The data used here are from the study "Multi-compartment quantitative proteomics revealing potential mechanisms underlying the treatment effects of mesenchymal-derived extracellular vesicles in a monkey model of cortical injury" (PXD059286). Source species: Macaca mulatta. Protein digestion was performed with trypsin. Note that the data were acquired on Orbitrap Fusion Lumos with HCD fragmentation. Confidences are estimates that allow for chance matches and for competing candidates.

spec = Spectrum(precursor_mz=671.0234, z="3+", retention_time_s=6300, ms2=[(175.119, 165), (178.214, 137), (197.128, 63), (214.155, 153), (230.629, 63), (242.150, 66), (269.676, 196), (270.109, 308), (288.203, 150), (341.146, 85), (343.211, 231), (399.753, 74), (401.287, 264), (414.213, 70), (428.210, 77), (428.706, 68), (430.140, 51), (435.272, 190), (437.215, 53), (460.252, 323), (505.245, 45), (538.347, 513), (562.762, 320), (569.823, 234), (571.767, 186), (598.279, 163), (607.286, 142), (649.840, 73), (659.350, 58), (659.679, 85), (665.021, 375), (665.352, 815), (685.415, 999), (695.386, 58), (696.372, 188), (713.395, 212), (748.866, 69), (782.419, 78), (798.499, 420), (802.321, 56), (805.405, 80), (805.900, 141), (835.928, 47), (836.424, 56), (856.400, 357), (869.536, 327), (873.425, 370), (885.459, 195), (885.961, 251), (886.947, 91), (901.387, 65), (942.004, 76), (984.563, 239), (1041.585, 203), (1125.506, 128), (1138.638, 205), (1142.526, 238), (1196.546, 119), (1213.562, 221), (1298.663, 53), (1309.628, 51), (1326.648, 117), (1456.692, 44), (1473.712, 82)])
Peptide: QLVRTDC(cam)PGDALFHLLR (prob. 99%)
Monoisotopic mass: 2010.0469 Da
Mass error: +0.7 ppm
Bond coverage: 14 of 16
Measured neutral mass: 2010.048 Da
Residues whose order the peaks leave open: R4-D6
Marked peaks:
y1+: 175.119
a2+: 214.155
b2+: 242.150
y4++: 269.676
internal PGD: 270.109
y2+: 288.203
internal PGDA: 341.146
y5++: 343.211
y6++: 399.753
y3+: 401.287
b7-H2O++: 428.210
b7-NH3++: 428.706
internal DC(cam)PG: 430.140
y7++: 435.272
b7++: 437.215
b9-H2O++: 505.245
y4+: 538.347
b10-H2O++: 562.762
y10++: 569.823
b10++: 571.767
b11-H2O++: 598.279
b11++: 607.286
y11++: 649.840
p-H2O+++: 665.021
p-NH3+++: 665.352
y5+: 685.415
b6-H2O+: 695.386
b6-NH3+: 696.372
b6+: 713.395
y13-H2O++: 748.866
y6+: 798.499
y14++: 835.928
y14++ 13C: 836.424
b7-NH3+: 856.400
y7+: 869.536
b7+: 873.425
y15++: 885.459
y15++ 13C: 885.961
y16++: 942.004
y8+: 984.563
y9+: 1041.585
b10-NH3+: 1125.506
y10+: 1138.638
b10+: 1142.526
b11-NH3+: 1196.546
b11+: 1213.562
y11+: 1298.663
b12-NH3+: 1309.628
b12+: 1326.648
b13-NH3+: 1456.692
b13+: 1473.712